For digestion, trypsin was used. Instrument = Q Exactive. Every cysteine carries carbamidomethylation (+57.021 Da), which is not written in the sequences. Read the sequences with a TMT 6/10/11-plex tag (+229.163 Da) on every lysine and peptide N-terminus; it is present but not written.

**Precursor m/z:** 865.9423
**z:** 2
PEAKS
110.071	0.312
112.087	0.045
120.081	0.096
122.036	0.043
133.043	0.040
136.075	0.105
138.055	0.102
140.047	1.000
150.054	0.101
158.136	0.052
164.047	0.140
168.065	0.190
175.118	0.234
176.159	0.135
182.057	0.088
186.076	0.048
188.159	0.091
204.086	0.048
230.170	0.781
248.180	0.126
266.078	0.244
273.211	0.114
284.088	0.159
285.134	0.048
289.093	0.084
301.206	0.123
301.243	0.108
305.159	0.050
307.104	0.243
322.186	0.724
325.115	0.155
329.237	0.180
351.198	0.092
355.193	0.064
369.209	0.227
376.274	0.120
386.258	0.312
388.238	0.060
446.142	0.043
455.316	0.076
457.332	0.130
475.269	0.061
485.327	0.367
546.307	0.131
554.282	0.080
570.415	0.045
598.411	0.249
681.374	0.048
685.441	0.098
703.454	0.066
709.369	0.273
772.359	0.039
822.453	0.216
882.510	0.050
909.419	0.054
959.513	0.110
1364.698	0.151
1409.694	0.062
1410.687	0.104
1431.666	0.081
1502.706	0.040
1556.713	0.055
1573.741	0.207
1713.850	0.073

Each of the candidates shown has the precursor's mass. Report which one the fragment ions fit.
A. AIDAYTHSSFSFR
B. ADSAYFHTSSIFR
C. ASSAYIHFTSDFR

C, which is ASSAYIHFTSDFR. Matched b and y ions per candidate: 4 for A, 4 for B and 12 for C.

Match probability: 0.99
Ion assignments: H immonium at 110.071, R-NH3 immonium at 112.087, F immonium at 120.081, Y immonium at 136.075, y1 at 175.118, whole tag at 230.170, a1 at 273.211, b1 at 301.206, y2-NH3 at 305.159, y2 at 322.186, b2 at 388.238, b3 at 475.269, b4 at 546.307, a5 at 681.374, b5 at 709.369, y6 at 772.359, b6 at 822.453, y7 at 909.419, b7 at 959.513, b11 at 1409.694, b11 13C at 1410.687